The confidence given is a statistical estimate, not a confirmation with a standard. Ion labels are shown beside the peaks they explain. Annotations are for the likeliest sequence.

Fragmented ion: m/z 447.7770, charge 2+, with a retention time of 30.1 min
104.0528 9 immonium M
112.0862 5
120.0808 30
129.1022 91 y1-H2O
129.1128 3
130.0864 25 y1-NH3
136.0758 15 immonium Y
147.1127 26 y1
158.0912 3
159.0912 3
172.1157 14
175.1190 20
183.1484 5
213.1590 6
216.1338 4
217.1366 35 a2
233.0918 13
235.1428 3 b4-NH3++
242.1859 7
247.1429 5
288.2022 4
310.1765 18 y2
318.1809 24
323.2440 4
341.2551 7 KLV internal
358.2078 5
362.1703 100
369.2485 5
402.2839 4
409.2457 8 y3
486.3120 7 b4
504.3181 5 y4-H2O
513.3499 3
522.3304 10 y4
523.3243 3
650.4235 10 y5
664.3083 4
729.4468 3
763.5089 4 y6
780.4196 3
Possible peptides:
1) MLKLVYK (prob. 0.99)
Mods: none
Molecular formula: C43H75N9O9S
Theoretical neutral mass: 893.5408 Da
Error: -1.6 ppm
Precursor neutral mass: 893.539 Da
Residues the ladder does not order: none

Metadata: Sample conditions: run type: standard. Fragmentation | HCD. No biological sample was used; the peptides were synthesised.